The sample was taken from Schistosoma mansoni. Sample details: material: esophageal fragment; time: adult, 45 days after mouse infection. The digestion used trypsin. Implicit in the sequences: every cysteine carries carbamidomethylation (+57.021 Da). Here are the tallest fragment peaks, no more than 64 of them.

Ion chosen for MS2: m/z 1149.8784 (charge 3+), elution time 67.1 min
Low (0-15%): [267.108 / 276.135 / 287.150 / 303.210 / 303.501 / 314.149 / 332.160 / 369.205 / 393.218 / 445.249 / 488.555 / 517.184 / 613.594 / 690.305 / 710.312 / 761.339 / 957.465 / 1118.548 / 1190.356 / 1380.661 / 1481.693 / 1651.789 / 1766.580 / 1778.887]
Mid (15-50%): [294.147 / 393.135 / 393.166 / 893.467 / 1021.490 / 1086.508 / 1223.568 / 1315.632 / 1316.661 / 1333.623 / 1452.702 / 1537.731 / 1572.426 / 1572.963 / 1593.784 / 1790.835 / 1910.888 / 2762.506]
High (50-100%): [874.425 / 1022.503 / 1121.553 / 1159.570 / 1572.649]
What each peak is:
- 294.147: y2 +M[Oxidation]K
- 957.465: y8
- 1086.508: y9 +E
- 1223.568: y10 +H
- 1537.731: y14
- 690.305: b5
- 761.339: b6 +A
- 874.425: b7 +L
- 1021.490: b8 +F
- 1333.623: b11 +QPS
- 1593.784: b13 +FL
- 1910.888: b16 +GME
- 276.135: y2-H2O
- 893.467: y8-CH4SO
- 1159.570: y10-CH4SO
- 1790.835: y17-CH4SO
- 287.150: b2-NH3
- 1315.632: b11-H2O
- 314.149: int PSF-H2O
- 332.160: int PSF
ID: FRCPEALFQPSFLGMESAGVHETTFNSIM[Oxidation]K [fairly confident]
Mods: oxidation on M29
Formula: C153H231N39O46S3
Calculated monoisotopic mass: 3446.6098 Da
Error: +1.0 ppm
Matched intensity: 50%
Bonds covered: 11 of 29
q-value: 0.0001
From protein: Actin-2 (P53471)
Protein positions: 256-285
Organism: Schistosoma mansoni
Precursor neutral mass: 3446.613 Da
Residues whose order the peaks leave open: F1-E5, Q9-S11, F12-L13, G14-E16, S17-V20, T23-I28, M29-K30